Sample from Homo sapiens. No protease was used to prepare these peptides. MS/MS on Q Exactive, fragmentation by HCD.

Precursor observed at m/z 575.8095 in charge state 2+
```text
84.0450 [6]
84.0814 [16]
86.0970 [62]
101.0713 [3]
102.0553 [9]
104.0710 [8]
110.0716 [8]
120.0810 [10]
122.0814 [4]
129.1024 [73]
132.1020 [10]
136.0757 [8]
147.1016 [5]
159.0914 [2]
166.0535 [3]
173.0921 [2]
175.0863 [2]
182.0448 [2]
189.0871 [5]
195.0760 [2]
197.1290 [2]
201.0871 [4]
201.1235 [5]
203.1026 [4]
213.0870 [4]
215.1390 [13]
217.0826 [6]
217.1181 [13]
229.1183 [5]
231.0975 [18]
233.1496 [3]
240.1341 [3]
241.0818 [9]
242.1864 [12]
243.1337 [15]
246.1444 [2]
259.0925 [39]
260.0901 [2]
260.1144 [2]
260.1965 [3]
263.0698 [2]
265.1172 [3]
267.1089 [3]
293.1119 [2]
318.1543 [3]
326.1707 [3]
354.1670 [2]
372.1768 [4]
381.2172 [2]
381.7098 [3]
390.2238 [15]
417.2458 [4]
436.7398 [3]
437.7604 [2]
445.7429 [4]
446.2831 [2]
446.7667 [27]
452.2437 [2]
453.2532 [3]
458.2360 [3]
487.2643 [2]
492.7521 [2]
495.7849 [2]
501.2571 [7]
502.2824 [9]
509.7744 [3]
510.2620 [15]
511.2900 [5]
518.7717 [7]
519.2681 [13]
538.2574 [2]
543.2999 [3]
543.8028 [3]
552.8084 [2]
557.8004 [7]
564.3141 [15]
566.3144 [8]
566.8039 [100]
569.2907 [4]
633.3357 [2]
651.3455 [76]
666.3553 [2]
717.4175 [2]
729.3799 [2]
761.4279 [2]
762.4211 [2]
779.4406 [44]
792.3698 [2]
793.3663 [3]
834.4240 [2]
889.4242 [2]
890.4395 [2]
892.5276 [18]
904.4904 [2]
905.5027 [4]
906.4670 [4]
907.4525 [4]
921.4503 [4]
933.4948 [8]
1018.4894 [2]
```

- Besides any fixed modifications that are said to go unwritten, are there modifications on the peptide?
  No.

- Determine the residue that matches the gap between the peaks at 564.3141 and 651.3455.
  They sit 87.0314 apart, and that matches serine (S) (residue mass 87.0320).

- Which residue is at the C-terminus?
  That is leucine or isoleucine (L/I).

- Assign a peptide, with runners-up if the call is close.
    EEIKSFREL | secure, 99%

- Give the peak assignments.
  566.8039 (prec-18^2) | 651.3455 (y5) | 86.0970 (immonium L/I) | 779.4406 (y6) | 259.0925 (b2) | 446.7667 (y7^2) | 892.5276 (y7) | 231.0975 (a2) | 84.0814 (immonium K-17) | 243.1337 (y2-18) | 510.2620 (b8^2) | 390.2238 (y6^2) | 564.3141 (y4) | 242.1864 (int(IK)) | 120.0810 (immonium F) | 132.1020 (y1) | 241.0818 (b2-18) | 102.0553 (a1) | 502.2824 (y8-18^2) | 501.2571 (b8-18^2) | 84.0450 (immonium E-18) | 511.2900 (y8^2) | 372.1768 (b3) | 417.2458 (y3) | 569.2907 (b5-18) | 445.7429 (b7^2) | 381.7098 (y6-17^2) | 436.7398 (b7-18^2) | 354.1670 (b3-18) | 762.4211 (y6-17) | 633.3357 (y5-18) | 437.7604 (y7-18^2) | 761.4279 (y6-18) | 381.2172 (y6-18^2)

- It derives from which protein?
  Leucine-rich repeat-containing protein 42 (LRRC42, Q9Y546), residues 167 to 175.

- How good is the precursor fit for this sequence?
  The error is +1.3 ppm relative to the theoretical m/z of 575.8088.

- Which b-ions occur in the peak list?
  b2, b3, b7 and b8.